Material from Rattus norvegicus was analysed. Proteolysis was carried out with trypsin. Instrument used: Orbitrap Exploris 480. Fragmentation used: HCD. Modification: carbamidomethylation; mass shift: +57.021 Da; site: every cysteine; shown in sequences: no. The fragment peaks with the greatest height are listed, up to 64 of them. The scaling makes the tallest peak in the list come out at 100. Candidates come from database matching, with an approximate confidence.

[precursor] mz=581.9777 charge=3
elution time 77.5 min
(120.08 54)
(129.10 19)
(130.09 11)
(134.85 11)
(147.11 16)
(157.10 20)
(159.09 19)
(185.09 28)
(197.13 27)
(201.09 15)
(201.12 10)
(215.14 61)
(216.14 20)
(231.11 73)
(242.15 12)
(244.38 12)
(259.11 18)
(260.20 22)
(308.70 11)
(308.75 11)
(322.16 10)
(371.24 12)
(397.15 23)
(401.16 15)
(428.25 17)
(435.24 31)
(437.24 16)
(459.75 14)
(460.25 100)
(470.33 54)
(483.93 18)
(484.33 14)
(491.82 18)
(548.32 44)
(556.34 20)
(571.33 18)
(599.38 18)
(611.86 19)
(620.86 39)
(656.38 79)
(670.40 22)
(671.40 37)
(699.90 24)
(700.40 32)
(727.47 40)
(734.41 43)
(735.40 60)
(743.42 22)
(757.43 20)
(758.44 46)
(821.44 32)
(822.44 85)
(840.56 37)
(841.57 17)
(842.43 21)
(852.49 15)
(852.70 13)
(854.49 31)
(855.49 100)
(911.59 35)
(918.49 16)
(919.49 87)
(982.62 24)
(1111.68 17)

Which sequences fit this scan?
{"[Gln->pyro-Glu]-QFSSAEEAALKEPIIK": "99%"}

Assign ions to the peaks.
{"120.08": "Imm-F", "129.10": "y1-H2O", "130.09": "y1-NH3", "147.11": "y1", "231.11": "a2", "259.11": "b2", "260.20": "y2", "470.33": "y4", "491.82": "y9++", "556.34": "y10++", "599.38": "y5", "611.86": "y11-H2O++", "620.86": "y11++", "656.38": "y12++", "699.90": "y13++", "700.40": "y13++ 13C", "727.47": "y6", "734.41": "y14-H2O++", "743.42": "y14++", "840.56": "y7", "911.59": "y8", "982.62": "y9", "1111.68": "y10"}

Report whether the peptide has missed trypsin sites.
missed=1; after K11.

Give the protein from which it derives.
Methylcrotonoyl-CoA carboxylase beta chain, mitochondrial (Mccc2, Q5XIT9), residues 496 to 511.